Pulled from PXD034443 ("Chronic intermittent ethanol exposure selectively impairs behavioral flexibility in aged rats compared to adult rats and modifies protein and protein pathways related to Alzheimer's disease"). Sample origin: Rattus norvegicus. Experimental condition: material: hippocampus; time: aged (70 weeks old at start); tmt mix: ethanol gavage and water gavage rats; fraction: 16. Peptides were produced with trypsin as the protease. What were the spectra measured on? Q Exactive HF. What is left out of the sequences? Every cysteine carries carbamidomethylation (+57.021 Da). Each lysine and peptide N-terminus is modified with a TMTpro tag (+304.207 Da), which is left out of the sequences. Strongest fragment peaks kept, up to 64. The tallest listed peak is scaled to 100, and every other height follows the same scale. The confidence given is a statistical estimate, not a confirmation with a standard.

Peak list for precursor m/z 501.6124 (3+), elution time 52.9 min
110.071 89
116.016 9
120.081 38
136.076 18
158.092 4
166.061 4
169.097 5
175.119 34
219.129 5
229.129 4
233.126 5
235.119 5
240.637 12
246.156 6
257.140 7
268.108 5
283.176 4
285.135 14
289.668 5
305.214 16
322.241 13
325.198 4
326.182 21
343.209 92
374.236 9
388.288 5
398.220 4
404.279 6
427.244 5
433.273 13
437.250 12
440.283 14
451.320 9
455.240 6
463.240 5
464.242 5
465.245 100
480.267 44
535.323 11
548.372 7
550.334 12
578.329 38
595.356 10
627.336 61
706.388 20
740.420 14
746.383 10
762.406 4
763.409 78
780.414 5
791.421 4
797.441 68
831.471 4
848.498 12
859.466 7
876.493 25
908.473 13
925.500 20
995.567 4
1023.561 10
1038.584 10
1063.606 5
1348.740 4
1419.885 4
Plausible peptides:
1) CLQGLFHPAR (prob. 99%)
Mods: only the fixed ones
Elemental formula: C61[13C]7H108N18[15N]2O16S
Precursor error: +0.4 ppm
Bonds covered: 9 of 9
Source protein: Splicing factor 3B subunit 1 (Sf3b1, G3V7T6)
Taxon: Rattus norvegicus
Termini: one end was not made by the enzyme
Stretches of unproven order: none
Fragment matches: 110.071 [imm. H], 120.081 [imm. F], 158.092 [y1-NH3], 169.097 [int(PA)], 175.119 [y1], 229.129 [y2-NH3], 235.119 [int(HP)], 240.637 [y4++], 246.156 [y2], 257.140 [int(FH-CO)], 285.135 [int(FH)], 305.214 [whole tag], 325.198 [y3-H2O], 326.182 [y3-NH3], 343.209 [y3], 398.220 [int(LFH)], 437.250 [a1], 455.240 [int(GLFH)], 463.240 [y4-NH3], 465.245 [b1], 480.267 [y4], 550.334 [a2], 578.329 [b2], 627.336 [y5], 706.388 [b3], 740.420 [y6], 746.383 [b4-NH3], 763.409 [b4], 780.414 [y7-NH3], 797.441 [y7], 848.498 [a5], 859.466 [b5-NH3], 876.493 [b5], 908.473 [y8-NH3], 925.500 [y8], 995.567 [a6], 1023.561 [b6], 1038.584 [y9]